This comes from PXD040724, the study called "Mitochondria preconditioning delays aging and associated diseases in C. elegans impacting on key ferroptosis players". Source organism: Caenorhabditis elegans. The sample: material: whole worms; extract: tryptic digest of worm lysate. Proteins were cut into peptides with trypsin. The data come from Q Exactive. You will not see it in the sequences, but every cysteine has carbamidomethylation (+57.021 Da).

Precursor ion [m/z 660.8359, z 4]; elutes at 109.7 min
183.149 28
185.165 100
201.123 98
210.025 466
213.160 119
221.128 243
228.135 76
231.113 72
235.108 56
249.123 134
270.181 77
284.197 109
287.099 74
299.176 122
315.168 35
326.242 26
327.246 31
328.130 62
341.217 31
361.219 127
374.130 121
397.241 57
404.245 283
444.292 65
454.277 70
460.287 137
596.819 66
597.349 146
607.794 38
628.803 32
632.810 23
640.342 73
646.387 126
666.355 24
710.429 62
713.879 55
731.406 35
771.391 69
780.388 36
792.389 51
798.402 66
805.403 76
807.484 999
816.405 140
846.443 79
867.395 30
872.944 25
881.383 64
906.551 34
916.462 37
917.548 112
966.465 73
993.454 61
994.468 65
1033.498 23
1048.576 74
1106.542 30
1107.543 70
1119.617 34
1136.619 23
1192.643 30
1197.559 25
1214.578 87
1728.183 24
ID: FTVNLHTNTADFSGNDVPLHVSVR
P(correct): 99%
Lower-ranked matches: none found
PTMs: none
Molecular formula: C116H178N34O37
Mass error: +2.0 ppm
Matched intensity: 55%
From protein: 32 kDa GBP (lec-2, Q20684)
Position in protein: 1005-1028
Ion assignments:
807.484  y7
404.245  y7²⁺
221.128  a2
597.349  y5
460.287  y4
249.123  b2
361.219  y3
299.176  y5²⁺
374.130  internal SGND
201.123  internal TV
1214.578  b11
228.135  internal NL
287.099  internal GND
640.342  y12²⁺
231.113  b2-H2O
771.391  y14²⁺
596.819  y11²⁺
710.429  y6
235.108  internal FS
713.879  y13²⁺
607.794  b11²⁺
315.168  internal TVN
906.551  y8
1192.643  y11
1197.559  b11-NH3
1033.498  y19²⁺